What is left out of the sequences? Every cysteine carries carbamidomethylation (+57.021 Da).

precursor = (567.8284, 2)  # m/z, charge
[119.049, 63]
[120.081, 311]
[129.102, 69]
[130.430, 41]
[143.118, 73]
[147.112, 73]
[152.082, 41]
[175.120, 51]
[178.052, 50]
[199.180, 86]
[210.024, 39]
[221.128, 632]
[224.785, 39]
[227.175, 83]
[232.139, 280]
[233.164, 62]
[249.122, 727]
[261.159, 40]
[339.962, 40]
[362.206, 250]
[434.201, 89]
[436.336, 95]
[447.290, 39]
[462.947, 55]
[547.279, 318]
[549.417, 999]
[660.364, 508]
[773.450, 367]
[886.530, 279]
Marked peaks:
175.120 → y1
232.139 → y2
434.201 → y4
547.279 → y5
660.364 → y6
773.450 → y7
886.530 → y8
249.122 → b2
362.206 → b3
221.128 → a2
199.180 → int(II-28)
227.175 → int(II)
233.164 → int(FI-28)
261.159 → int(FI)
120.081 → immonium F
Call: TFIILLSDGR [0.99]
Elemental formula: C52H87N13O15
Calculated mass: 1133.6445 Da
Share of listed intensity explained: 70%
Bonds covered: 7 of 9
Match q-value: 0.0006
Species: Dictyostelium discoideum
Observed mass: 1133.642 Da

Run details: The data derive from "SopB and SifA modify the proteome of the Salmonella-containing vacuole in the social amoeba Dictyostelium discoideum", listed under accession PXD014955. Organisms in this study: Dictyostelium discoideum and Salmonella enterica subsp. enterica serovar Typhimurium str. 14028S. Experimental condition: fraction: gel slice 2. Proteolytic enzyme: trypsin. Spectra were recorded on Q Exactive using HCD fragmentation.